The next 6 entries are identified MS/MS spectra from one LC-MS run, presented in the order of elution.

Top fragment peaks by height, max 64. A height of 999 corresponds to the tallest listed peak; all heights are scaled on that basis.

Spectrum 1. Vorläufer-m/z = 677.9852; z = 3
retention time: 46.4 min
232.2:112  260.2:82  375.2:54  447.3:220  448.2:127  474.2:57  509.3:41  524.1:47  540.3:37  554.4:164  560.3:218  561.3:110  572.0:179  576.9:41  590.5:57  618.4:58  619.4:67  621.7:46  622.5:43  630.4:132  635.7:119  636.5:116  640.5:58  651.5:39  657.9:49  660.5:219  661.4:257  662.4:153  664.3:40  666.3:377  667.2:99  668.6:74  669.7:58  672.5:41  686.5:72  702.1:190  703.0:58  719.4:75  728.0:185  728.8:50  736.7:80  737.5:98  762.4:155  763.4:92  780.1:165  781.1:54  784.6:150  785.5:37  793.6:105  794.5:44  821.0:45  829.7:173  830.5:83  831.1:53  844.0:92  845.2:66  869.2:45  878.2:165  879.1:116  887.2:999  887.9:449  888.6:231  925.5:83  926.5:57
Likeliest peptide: C[+57.0215]VDVRPGYC[+57.0215]YTTLTNGR (99%)
Protein's organism: Rattus norvegicus | Stretches of unproven order: C1-V2, P6-C9, G16-R17
Interpreted peaks: 232.2 -> y2, 447.3 -> y4, 560.3 -> y5, 661.4 -> y6, 762.4 -> y7, 925.5 -> y8, 702.1 -> y12++, 780.1 -> y13++, 829.7 -> y14++, 887.2 -> y15++, 260.2 -> b2, 375.2 -> b3, 630.4 -> b5, 554.4 -> b9++, 635.7 -> b10++, 686.5 -> b11++, 793.6 -> b13++, 844.0 -> b14++, 728.0 -> b12-H2O++, 763.4 -> y7 13C, 926.5 -> y8 13C

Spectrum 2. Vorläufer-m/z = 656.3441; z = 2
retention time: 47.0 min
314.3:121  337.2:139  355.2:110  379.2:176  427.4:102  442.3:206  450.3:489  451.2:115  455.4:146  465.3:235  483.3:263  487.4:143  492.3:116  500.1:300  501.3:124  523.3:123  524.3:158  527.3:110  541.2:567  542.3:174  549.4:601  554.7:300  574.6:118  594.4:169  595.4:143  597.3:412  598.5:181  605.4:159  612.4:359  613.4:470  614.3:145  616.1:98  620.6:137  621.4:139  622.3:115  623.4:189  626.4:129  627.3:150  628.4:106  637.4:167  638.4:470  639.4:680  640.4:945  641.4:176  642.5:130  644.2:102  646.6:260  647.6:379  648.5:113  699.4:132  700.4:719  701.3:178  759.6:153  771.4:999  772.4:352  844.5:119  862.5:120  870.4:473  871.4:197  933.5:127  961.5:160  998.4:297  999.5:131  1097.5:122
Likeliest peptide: TLVQVASYAM[+15.9949]GR (99%)
Protein's organism: Rattus norvegicus | Stretches of unproven order: T1-L2, M10-R12
Interpreted peaks: 379.2 -> y3, 450.3 -> y4, 613.4 -> y5, 700.4 -> y6, 771.4 -> y7, 870.4 -> y8, 998.4 -> y9, 500.1 -> y9++, 1097.5 -> y10, 549.4 -> y10++, 314.3 -> b3, 442.3 -> b4, 612.4 -> b6, 699.4 -> b7, 862.5 -> b8, 933.5 -> b9, 523.3 -> b5-H2O, 524.3 -> b5-NH3, 594.4 -> b6-H2O, 844.5 -> b8-H2O, 647.6 -> precursor-H2O++, 451.2 -> y4 13C, 614.3 -> y5 13C, 701.3 -> y6 13C, 772.4 -> y7 13C, 871.4 -> y8 13C, 999.5 -> y9 13C

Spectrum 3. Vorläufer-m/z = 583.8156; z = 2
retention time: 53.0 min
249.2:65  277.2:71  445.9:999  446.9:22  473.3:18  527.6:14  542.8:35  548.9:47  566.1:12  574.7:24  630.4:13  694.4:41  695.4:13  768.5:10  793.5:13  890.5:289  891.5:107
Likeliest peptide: LYPVGSFVER (90%)
Stretches of unproven order: L1-Y2, P3-V4, G5-R10
Interpreted peaks: 694.4 -> y6, 890.5 -> y8, 445.9 -> y8++, 277.2 -> b2, 473.3 -> b4, 249.2 -> a2, 574.7 -> precursor-H2O++, 695.4 -> y6 13C, 891.5 -> y8 13C

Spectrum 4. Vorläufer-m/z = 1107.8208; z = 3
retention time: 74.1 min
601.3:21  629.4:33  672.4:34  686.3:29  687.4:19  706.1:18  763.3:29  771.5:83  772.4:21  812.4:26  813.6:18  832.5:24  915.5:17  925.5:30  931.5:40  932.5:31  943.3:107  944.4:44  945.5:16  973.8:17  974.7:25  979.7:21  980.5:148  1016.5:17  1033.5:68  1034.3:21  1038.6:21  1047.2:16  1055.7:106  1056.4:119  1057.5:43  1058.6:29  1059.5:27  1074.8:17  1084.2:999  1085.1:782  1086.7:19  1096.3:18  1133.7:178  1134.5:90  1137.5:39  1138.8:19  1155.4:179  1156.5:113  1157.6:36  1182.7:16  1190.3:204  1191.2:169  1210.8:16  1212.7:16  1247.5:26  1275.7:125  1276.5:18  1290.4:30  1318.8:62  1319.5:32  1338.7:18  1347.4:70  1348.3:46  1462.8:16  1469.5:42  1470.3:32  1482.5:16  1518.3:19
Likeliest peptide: [-17.0265]-QIC[+57.0215]PFGSGIIVGPDDSAVDMDEC[+57.0215]KEPDVC[+57.0215]K (90%)
Protein's organism: Rattus norvegicus | Stretches of unproven order: Q1-F5, S7-I9, P13-V18, D19-K30
Interpreted peaks: 763.3 -> y12++, 1055.7 -> y18++, 1084.2 -> y19++, 1133.7 -> y20++, 1190.3 -> y21++, 1318.8 -> y24++, 629.4 -> b5, 686.3 -> b6, 943.3 -> b9, 1056.4 -> b10, 1155.4 -> b11, 1038.6 -> b10-H2O, 1137.5 -> b11-H2O, 944.4 -> b9 13C, 1057.5 -> b10 13C, 1156.5 -> b11 13C

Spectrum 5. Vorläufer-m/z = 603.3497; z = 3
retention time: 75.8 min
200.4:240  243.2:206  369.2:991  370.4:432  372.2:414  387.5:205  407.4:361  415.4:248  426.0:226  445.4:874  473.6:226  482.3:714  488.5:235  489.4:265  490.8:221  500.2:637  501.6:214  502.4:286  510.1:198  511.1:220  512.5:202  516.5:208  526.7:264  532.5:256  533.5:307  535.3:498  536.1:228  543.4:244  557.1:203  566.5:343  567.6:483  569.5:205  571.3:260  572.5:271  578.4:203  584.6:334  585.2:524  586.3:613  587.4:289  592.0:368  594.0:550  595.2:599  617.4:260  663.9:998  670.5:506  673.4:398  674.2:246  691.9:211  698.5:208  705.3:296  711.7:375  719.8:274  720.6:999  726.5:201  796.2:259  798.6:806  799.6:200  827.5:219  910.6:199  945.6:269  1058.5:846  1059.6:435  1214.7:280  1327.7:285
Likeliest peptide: VSSLPLTEAPAFILPPR (99%)
Protein's organism: Rattus norvegicus | Stretches of unproven order: V1-L4, P5-T7, A11-F12, P15-R17
Interpreted peaks: 369.2 -> y3, 482.3 -> y4, 595.2 -> y5, 407.4 -> y7++, 910.6 -> y8, 711.7 -> y13++, 698.5 -> b7, 827.5 -> b8, 663.9 -> b13++, 720.6 -> b14++, 578.4 -> y5-NH3, 489.4 -> b10-H2O++

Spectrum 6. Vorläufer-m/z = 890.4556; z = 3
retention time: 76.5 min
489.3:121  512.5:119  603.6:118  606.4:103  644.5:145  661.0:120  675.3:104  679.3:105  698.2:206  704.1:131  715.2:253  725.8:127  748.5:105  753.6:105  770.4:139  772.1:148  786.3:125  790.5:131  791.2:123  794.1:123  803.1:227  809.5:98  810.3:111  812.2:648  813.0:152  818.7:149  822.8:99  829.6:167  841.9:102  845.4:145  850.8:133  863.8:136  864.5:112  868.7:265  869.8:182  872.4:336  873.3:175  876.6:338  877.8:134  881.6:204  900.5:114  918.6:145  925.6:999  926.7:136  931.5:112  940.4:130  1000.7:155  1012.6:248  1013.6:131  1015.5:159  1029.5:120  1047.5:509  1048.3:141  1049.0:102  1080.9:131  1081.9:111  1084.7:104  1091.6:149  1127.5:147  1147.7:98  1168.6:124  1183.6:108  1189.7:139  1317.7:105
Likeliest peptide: ISEISMEGAEPGQVSAASPLANLIER (90%)
Stretches of unproven order: I1-E7, G8-A9, P11-A16, P19-A21, N22-R26
Interpreted peaks: 644.5 -> y5, 925.6 -> y8, 1012.6 -> y9, 812.2 -> y16++, 876.6 -> y17++, 790.5 -> b7, 918.6 -> b9, 1047.5 -> b10, 794.1 -> b16++, 900.5 -> b9-H2O, 1029.5 -> b10-H2O, 715.2 -> b14++ or y6, 829.6 -> b17++ or b8-H2O, 1183.6 -> b24++ or b12-H2O, 926.7 -> y8 13C, 1048.3 -> b10 13C

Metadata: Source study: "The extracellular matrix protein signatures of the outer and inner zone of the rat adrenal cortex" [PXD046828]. Origin (species): Rattus norvegicus. Decellularized ECM pellets solubilized in sodium deoxycholate, reduced, alkylated, trypsin digested, C18 desalted; EASY-nLC Reprosil C18-AQ 80 min gradient, LTQ-Orbitrap Velos positive DDA, CID top 21, label-free LFQ. The sample: strain: Sprague-Dawley; extract: decellularized extracellular matrix; sex: female. The digestion used trypsin. Spectra were acquired by CID fragmentation; the instrument was LTQ Orbitrap Velos. Fragment tolerance: 0.5 m/z.